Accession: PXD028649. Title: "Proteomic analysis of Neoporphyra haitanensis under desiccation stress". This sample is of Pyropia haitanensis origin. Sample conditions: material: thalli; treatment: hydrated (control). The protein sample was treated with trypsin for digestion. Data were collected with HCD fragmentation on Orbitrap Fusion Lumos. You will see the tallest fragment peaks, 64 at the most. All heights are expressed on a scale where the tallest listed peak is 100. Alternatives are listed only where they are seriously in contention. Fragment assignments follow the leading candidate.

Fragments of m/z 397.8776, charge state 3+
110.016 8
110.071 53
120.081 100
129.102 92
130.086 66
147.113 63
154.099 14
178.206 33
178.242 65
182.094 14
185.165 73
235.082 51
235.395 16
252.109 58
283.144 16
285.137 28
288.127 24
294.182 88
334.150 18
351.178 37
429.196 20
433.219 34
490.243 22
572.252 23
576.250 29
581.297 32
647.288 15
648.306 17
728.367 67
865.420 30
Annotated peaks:
147.113  y1 +K
294.182  y2 +F
581.297  y5 +SAE
728.367  y6 +F
865.420  y7 +H
433.219  y7^2
490.243  y8^2 +N
129.102  y1-H2O
130.086  y1-NH3
185.165  a2
252.109  internal-NH
285.137  internal-HF
351.178  internal-VNH
110.071  imm. H
120.081  imm. F
Putative peptide: LVNHFSAEFK 0.99
PTMs: none | Formula: C56H82N14O15 | Error: +2.1 ppm | Cleavages seen: 6 of 9 | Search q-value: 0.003 | Precursor neutral mass: 1190.611 Da | Order not fixed by the main ion series: L1-V2, S6-E8